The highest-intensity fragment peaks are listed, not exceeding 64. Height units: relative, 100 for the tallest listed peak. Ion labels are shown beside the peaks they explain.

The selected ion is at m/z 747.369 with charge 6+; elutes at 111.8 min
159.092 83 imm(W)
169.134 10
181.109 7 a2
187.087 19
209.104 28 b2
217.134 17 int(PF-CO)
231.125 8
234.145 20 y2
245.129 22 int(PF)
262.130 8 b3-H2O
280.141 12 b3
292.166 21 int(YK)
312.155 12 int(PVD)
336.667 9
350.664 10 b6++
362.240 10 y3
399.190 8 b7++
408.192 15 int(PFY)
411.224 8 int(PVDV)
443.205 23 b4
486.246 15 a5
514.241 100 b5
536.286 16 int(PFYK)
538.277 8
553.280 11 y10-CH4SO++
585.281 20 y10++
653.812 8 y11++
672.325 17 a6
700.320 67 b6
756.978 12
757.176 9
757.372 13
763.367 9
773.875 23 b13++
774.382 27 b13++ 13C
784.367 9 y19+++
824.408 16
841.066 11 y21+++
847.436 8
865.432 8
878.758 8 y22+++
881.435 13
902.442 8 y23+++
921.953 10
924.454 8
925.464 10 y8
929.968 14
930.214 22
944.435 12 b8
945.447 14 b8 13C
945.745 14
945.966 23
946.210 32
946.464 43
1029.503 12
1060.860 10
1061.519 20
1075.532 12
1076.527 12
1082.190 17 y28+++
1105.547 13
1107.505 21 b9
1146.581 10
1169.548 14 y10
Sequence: HAAYAWPFYKPVDVEALGLHDYC[+57.0215]DIIKHPM[+15.9949]DM[+15.9949]STIKSK
Conf.: very strong, 99%
Could also be: none in contention
Molecular formula: C204H304N50O58S3; Calculated mass: 4478.1538 Da; Share of listed intensity explained: 65%; Cleavages seen: 19 of 37; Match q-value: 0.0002; Precursor neutral mass: 4478.170 Da

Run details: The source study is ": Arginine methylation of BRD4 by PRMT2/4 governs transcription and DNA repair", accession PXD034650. The sample under study is from Homo sapiens. Conditions of this sample: strain: HEK293T; material: Myc-BRD4 immunoprecipitate gel band; genotype: overexpression of Myc-BRD4. Proteolytic enzyme: trypsin. The measurements used Orbitrap Fusion Lumos as the mass spectrometer and HCD for fragmentation.